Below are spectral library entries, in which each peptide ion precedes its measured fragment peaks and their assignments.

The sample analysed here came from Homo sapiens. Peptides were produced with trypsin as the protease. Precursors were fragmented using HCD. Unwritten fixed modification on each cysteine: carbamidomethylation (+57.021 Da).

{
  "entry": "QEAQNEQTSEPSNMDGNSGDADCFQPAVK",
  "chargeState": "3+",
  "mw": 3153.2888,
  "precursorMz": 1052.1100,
  "peaks": [[120.081,3,"imm F"],[129.103,3,"y1-H2O"],[130.087,7,"y1-NH3"],[147.113,15,"y1"],[169.097,7,"internal PA"],[177.415,3],[240.970,4],[243.694,3],[244.094,3,"internal NE"],[246.181,14,"y2"],[248.497,4],[268.165,7,"internal PAV"],[299.135,8,"internal PSN"],[299.945,4],[317.219,4,"y3"],[322.284,4],[329.146,4,"b3"],[372.150,7,"internal QNE"],[402.177,4],[414.272,100,"y4"],[457.200,5,"b4"],[525.306,6,"y5-NH3"],[545.205,16,"internal PSNMD"],[546.196,4],[554.224,6,"b5-NH3"],[571.250,5,"b5"],[683.269,20,"b6-NH3"],[689.395,5,"y6"],[716.283,4],[849.432,22,"y7"],[912.372,7,"b8-NH3"],[964.463,7,"y8"],[997.415,8],[1005.419,26,"y19 2+"],[1035.499,7,"y9"],[1127.470,17,"b10-H2O"],[1145.472,18,"b10"],[1207.546,23,"y11"],[1294.577,20,"y12"],[1314.223,6],[1465.630,8,"y14"],[1581.679,6],[2168.112,6],[2569.039,7]]
}
Match confidence: 99%